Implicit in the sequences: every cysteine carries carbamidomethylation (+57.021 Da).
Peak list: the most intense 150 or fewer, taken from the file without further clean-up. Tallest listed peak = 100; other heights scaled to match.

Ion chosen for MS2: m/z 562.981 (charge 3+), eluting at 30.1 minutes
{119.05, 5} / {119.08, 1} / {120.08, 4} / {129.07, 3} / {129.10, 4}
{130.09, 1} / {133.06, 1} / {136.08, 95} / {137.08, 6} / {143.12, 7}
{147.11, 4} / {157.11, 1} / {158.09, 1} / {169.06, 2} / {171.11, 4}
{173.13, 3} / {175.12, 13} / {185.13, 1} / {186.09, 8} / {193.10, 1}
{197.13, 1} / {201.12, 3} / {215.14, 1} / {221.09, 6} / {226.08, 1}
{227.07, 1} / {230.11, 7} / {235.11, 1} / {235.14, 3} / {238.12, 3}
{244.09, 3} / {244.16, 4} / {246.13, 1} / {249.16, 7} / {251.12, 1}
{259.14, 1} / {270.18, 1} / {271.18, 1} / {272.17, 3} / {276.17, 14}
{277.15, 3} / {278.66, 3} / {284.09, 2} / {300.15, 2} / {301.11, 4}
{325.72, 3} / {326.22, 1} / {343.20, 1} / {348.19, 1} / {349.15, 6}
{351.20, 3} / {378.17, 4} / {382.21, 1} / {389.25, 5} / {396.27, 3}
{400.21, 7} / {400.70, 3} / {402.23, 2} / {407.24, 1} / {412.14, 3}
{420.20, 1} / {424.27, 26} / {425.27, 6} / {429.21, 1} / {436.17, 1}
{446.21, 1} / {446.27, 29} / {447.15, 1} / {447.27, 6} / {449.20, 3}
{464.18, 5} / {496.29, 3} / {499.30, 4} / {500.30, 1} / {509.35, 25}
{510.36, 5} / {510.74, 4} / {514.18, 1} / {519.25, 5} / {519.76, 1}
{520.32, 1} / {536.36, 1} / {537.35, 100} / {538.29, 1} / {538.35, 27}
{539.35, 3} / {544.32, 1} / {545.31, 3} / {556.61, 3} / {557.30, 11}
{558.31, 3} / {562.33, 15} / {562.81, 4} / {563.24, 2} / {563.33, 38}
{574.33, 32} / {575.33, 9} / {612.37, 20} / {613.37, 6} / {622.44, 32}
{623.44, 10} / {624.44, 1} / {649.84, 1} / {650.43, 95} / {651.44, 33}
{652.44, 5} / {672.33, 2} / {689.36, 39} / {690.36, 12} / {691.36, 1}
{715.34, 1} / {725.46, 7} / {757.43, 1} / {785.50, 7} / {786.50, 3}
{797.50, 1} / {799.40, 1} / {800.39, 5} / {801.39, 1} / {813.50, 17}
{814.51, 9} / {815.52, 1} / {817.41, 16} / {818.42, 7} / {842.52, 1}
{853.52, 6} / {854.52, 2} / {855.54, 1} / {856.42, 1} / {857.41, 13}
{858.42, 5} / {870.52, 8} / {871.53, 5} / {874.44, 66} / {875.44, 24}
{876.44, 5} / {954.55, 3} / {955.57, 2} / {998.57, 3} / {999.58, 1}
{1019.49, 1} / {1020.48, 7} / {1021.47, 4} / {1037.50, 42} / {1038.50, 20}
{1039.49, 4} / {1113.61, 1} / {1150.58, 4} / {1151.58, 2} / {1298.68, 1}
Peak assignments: 136.08 = imm. Y | 137.08 = imm. Y iso1 | 157.11 = y1-H2O | 158.09 = y1-NH3 | 175.12 = y1 | 186.09 = internal GQ | 193.10 = internal YG-CO | 197.13 = internal LT-H2O | 215.14 = internal LT | 221.09 = internal YG | 244.09 = internal QD | 249.16 = internal IY-CO | 259.14 = y2-NH3 | 276.17 = y2 | 277.15 = internal IY | 278.66 = y5-H2O++ | 301.11 = internal GQD | 325.72 = b6++ | 326.22 = b6++ iso1 | 349.15 = internal YGQ | 389.25 = y3 | 396.27 = a4 | 400.21 = y7-H2O++ | 400.70 = y7-H2O++ iso1 | 424.27 = b4 | 425.27 = b4 iso1 | 429.21 = y8-NH3++ | 446.27 = y4 | 447.27 = y4 iso1 | 464.18 = internal YGQD | 509.35 = a5 | 510.36 = a5 iso1 | 510.74 = y9-NH3++ | 519.25 = y9++ | 519.76 = y9++ iso1 | 520.32 = b5-NH3 | 537.35 = b5 | 538.35 = b5 iso1 | 539.35 = b5 iso2 | 557.30 = b10++ | 574.33 = y5 | 575.33 = y5 iso1 | 622.44 = a6 | 623.44 = a6 iso1 | 624.44 = a6 iso2 | 649.84 = b12++ | 650.43 = b6 | 651.44 = b6 iso1 | 652.44 = b6 iso2 | 672.33 = y6-NH3 | 689.36 = y6 | 690.36 = y6 iso1 | 691.36 = y6 iso2 | 785.50 = a7 | 786.50 = a7 iso1 | 799.40 = y7-H2O | 800.39 = y7-NH3 | 801.39 = y7-NH3 iso1 | 813.50 = b7 | 814.51 = b7 iso1 | 815.52 = b7 iso2 | 817.41 = y7 | 818.42 = y7 iso1 | 842.52 = a8 | 856.42 = y8-H2O | 857.41 = y8-NH3 | 858.42 = y8-NH3 iso1 | 870.52 = b8 | 871.53 = b8 iso1 | 874.44 = y8 | 875.44 = y8 iso1 | 876.44 = y8 iso2 | 998.57 = b9 | 999.58 = b9 iso1 | 1019.49 = y9-H2O | 1020.48 = y9-NH3 | 1021.47 = y9-NH3 iso1 | 1037.50 = y9 | 1038.50 = y9 iso1 | 1113.61 = b10 | 1150.58 = y10 | 1151.58 = y10 iso1 | 1298.68 = b12
Best match: RGPLIIYGQDQGLTR
Confidence: confident
Theoretical neutral mass: 1685.9213 Da | Share of listed intensity explained: 81% | Cleavages seen: 11 of 14 | Protein match: Large ribosomal subunit protein uL4 C-terminal domain-containing protein (NEZAVI_LOCUS934, A0A9P0E3P1) | Residues: 207-221 | Observed mass: 1685.921 Da | Order taken from the database: R1-L4
Likely co-fragmented peptide: GITQIPISAPK [z=2] - 147.11 = y1 | 171.11 = b2 | 244.16 = y2 | 402.23 = y4 | 612.37 = y6 | 725.46 = y7 | 954.55 = y9

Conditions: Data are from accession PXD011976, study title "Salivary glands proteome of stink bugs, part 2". The analysed material came from Nezara viridula. Sample conditions: material: salivary glands; sex and stage: mature female; extract: soluble protein extract, trypsin digest. Digestion enzyme: trypsin. Data were collected on Q Exactive Plus.